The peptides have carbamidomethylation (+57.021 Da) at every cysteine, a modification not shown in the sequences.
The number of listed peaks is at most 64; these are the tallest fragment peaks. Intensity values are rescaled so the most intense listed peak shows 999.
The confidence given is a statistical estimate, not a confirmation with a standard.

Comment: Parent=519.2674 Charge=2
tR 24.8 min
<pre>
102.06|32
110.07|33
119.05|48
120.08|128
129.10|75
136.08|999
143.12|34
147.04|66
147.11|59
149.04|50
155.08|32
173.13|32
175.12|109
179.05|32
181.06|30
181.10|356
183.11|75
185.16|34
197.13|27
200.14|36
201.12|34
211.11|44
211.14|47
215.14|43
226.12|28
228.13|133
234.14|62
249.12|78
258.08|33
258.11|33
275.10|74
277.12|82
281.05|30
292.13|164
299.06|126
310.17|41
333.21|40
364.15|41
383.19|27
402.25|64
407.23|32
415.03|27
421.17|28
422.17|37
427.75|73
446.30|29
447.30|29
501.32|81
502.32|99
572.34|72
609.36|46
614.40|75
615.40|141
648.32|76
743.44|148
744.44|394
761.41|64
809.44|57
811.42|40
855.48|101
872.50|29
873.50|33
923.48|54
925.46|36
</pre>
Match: FEISESAVR, probability 90%
Modifications: none | Formula: C45H72N12O16 | Precursor error: +1.3 ppm | Intensity explained: 11% | Measured neutral mass: 1036.520 Da | Stretches of unproven order: F1-E2, S4-V8
Peak labels: 102.06 is imm(E), 120.08 is imm(F), 175.12 is y1, 249.12 is a2, 277.12 is b2, 648.32 is y6, 761.41 is y7
Likely also present: YQEIVNIR, 2+, precursor 517.79. Ions: 292.13 is b2, 402.25 is y3, 421.17 is b3, 501.32 is y4, 614.40 is y5, 743.44 is y6

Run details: Derived from Arabidopsis thaliana. Sample details: material: anthers; time: flower stage 12-15; genotype: QQS overexpression (35S:QQS-GFP); extract: anti-GFP immunoprecipitation. The proteins were cleaved with trypsin. MS/MS on LTQ, fragmentation by HCD.